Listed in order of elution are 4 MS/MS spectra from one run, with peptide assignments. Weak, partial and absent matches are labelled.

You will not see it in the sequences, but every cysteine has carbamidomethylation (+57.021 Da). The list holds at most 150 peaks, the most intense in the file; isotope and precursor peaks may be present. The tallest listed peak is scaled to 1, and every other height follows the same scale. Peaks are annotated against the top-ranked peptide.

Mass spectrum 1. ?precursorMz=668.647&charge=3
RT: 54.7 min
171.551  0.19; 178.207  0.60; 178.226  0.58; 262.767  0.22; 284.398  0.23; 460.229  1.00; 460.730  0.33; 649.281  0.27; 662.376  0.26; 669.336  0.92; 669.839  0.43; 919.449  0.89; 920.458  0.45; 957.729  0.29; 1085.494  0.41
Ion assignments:
y6 2+ 460.229
y6 2+ isotope 460.730
y4 662.376
y6 919.449
y6 isotope 920.458
b11 1085.494
Possible peptides:
- MGLGHEQGFGAPCLK(gg)CK (tentative, 50%)
- MGLGHEQGFGAPCLKCK(gg) (speculative, 10%)

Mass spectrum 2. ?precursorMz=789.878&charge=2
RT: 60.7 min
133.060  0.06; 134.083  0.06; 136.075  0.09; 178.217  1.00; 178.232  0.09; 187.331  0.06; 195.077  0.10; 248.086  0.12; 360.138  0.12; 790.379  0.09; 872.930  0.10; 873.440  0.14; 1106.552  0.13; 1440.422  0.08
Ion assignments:
y1 133.060
y2 248.086
b3 360.138
y9 1106.552
Possible peptides:
- ETEISLK(gg)DSTLDN (good, 90%)

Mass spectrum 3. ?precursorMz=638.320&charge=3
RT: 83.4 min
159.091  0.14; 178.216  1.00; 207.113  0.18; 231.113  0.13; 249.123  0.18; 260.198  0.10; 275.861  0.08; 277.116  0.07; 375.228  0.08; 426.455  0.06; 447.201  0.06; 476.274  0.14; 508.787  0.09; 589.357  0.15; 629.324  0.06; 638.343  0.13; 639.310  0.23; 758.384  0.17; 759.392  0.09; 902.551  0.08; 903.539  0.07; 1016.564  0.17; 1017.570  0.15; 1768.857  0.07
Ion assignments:
imm(W) 159.091
a2 249.123
y2 260.198
b2 277.116
y3 375.228
y4 476.274
y8 2+ 508.787
y5 589.357
y8 1016.564
y8 isotope 1017.570
Possible peptides:
- EFSFEAWNAK(gg)ITDLK (good, 90%)

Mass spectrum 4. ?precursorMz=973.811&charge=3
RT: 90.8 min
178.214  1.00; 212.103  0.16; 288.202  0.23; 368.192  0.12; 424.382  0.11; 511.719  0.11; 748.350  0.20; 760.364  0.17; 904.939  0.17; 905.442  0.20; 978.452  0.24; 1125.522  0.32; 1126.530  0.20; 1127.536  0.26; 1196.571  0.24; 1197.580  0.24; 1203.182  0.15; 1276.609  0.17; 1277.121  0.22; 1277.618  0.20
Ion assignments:
b2 212.103
y2 288.202
b4 368.192
y6 748.350
y14 2+ 904.939
y14 2+ isotope 905.442
y8 978.452
y9 1125.522
y9 isotope 1126.530
y9 2nd isotope 1127.536
y10 1196.571
y10 isotope 1197.580
y20 2+ 1276.609
y20 2+ isotope 1277.121
y20 2+ 2nd isotope 1277.618
Possible peptides:
- NPGVWLNTTQPLCK(gg)AFMVTDEDIR (good, 90%)

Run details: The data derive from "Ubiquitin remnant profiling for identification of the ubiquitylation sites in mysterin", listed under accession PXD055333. Sample organism: Homo sapiens. Experimental condition: strain: HEK293T; material: cells; genotype: mysterin RING finger mutant (H4014N) overexpression; extract: K-ε-GG ubiquitin remnant peptide enrichment. The peptides come from proteins digested with trypsin. MS instrument: Orbitrap Fusion Lumos | fragmentation: HCD.